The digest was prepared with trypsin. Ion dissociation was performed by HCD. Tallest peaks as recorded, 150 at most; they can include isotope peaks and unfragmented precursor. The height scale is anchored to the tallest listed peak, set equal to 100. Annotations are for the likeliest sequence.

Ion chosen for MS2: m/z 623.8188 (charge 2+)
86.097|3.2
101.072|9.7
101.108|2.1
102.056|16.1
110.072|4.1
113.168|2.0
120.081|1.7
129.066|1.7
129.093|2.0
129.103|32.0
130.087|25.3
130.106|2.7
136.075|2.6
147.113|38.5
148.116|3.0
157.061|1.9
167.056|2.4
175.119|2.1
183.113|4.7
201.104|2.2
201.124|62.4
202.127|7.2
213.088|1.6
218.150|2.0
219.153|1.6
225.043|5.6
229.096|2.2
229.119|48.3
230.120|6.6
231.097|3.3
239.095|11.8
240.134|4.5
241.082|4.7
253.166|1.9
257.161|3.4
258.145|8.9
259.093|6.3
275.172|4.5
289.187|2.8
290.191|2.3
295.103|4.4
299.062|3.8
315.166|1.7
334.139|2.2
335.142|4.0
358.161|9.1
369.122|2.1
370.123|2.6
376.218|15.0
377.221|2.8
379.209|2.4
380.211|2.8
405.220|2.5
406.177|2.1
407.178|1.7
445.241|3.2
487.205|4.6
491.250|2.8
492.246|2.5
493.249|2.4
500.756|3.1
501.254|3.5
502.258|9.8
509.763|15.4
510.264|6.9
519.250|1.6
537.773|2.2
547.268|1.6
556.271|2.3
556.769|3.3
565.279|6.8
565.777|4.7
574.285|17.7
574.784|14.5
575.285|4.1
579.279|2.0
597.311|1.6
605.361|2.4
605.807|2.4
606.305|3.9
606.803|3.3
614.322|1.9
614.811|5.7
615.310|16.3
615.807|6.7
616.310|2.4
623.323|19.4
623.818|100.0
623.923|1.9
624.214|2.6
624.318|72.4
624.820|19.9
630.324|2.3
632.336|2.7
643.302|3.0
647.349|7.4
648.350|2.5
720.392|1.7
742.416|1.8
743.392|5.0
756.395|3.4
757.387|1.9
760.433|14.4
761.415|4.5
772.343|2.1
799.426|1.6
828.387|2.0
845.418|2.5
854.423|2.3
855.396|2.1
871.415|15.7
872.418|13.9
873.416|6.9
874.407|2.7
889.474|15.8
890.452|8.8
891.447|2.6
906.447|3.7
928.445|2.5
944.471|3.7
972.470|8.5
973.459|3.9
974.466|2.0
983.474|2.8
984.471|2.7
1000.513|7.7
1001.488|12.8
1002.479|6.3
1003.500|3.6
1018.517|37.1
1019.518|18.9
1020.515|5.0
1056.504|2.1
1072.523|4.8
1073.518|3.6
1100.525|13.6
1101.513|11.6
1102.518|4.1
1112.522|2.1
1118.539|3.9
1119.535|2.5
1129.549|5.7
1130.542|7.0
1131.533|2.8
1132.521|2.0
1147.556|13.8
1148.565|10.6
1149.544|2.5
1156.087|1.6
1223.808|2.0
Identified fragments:
147.113: y1 +K
275.172: y2 +Q
376.218: y3 +T
491.250: y4 +D
647.349: y5 +R
760.433: y6 +L
889.474: y7 +E
445.241: y7^2+
1018.517: y8 +E
509.763: y8^2+
1147.556: y9 +E
574.285: y9^2+
229.119: b2 +VE
358.161: b3 +E
487.205: b4 +E
756.395: b6 +LR
871.415: b7 +D
972.470: b8 +T
1100.525: b9 +Q
129.103: y1-18
130.087: y1-17
257.161: y2-18
258.145: y2-17
630.324: y5-17
742.416: y6-18
1000.513: y8-18
1001.488: y8-17
500.756: y8-18^2+
501.254: y8-17^2+
1129.549: y9-18
1130.542: y9-17
565.279: y9-18^2+
201.124: a2
944.471: a8
1072.523: a9
614.811: p-18^2+
615.310: p-17^2+
623.818: p^2+
231.097: internal EE-28
241.082: internal EE-18
259.093: internal EE
86.097: immonium L/I
101.072: immonium Q
101.108: immonium K
102.056: immonium E
130.106: y1-18 13C
148.116: y1 13C
202.127: a2 13C
230.120: b2 13C
377.221: y3 13C
510.264: y8^2+ 13C
565.777: y9-18^2+ 13C
574.784: y9^2+ 13C
575.285: y9^2+ 13C2
615.807: p-17^2+ 13C
616.310: p-17^2+ 13C2
624.318: p^2+ 13C
624.820: p^2+ 13C2
648.350: y5 13C
872.418: b7 13C
873.416: b7 13C2
1019.518: y8 13C
1020.515: y8 13C2
1073.518: a9 13C
1148.565: y9 13C
Best candidate: VEEELRDTQK
Confidence: almost certain, 99%
Modified residues: none | Theoretical neutral mass: 1245.6201 Da | Cleavages seen: 9 of 9 | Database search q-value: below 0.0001 | Precursor neutral mass: 1245.623 Da